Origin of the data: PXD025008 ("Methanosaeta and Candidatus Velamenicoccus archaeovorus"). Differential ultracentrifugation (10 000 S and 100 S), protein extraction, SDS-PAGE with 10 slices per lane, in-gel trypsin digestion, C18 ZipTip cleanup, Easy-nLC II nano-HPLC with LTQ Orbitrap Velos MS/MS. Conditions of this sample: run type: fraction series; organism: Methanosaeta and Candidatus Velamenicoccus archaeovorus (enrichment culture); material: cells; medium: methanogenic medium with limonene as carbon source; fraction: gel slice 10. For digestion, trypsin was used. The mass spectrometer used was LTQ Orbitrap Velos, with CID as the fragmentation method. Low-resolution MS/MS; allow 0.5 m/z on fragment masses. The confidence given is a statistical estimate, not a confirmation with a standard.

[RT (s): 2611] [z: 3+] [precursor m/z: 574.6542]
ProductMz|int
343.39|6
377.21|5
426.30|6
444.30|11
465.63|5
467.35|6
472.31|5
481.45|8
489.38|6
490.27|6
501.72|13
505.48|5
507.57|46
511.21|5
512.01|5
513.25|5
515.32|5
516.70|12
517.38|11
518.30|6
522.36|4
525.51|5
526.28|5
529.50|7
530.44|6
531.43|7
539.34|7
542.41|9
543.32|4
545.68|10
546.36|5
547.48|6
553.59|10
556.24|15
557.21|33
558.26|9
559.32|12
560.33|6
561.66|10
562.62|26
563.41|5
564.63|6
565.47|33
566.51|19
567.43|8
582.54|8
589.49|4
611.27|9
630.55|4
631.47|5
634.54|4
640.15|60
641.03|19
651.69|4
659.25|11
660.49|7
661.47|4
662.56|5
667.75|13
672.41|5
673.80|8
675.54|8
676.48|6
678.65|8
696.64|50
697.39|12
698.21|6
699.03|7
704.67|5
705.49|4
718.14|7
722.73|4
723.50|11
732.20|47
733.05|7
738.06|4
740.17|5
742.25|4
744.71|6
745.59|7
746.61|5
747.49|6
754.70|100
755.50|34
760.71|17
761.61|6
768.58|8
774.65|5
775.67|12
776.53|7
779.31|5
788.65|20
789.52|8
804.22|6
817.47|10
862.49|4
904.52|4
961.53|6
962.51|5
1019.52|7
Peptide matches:
1) SDKIDLYSDRGVLLK - 0.65
2) SDKIDIYSDRGVLLK - 0.35
Mass alone cannot separate the I and L versions.
Ion assignments (first sequence): 640.15 [y11++], 696.64 [y12++], 732.20 [b13++], 507.57 [y13+++], 788.65 [b14++], 760.71 [y13++], 559.32 [b5], 444.30 [b4 or y8++], 582.54 [y10++], 675.54 [b12++], 529.50 [y5], 560.33 [b5 13C], 672.41 [b6], 472.31 [y4]